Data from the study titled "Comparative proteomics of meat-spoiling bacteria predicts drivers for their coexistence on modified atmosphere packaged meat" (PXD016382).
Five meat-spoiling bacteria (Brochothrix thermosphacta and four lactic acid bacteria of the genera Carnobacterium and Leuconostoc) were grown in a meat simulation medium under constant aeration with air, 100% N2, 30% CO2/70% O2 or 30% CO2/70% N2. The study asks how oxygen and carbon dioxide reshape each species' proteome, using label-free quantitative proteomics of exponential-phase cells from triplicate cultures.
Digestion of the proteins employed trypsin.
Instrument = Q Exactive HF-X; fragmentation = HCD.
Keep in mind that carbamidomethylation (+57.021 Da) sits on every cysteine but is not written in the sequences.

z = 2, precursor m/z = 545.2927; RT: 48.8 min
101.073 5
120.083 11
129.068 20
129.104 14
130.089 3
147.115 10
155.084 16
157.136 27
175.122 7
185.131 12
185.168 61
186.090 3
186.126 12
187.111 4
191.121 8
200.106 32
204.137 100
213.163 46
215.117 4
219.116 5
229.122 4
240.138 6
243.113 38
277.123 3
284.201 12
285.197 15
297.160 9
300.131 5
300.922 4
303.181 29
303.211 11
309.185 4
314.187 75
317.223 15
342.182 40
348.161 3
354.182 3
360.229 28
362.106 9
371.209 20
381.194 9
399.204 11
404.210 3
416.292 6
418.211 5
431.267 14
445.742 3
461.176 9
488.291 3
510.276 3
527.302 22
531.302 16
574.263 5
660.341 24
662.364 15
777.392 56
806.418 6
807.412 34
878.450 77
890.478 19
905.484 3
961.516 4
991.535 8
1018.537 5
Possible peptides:
#1 AGAIDMDVLGK - 0.99
Modified residues: none
Elemental formula: C46H80N12O16S
Calculated monoisotopic mass: 1088.5536 Da
Precursor mass error: +15.8 ppm
Source protein: HD domain-containing protein (BTBSAS_60087, A0A1D2L385)
What each peak is:
y1	147.115
y2	204.137
y3	317.223
y4	416.292
y6	662.364
y7	777.392
y8	890.478
y8^2	445.742
y9	961.516
y10	1018.537
b2	129.068
b3	200.106
y1-18	129.104
y1-17	130.089
y2-18	186.126
y2-17	187.111
a2	101.073
int DMD	362.106
int DMDV	461.176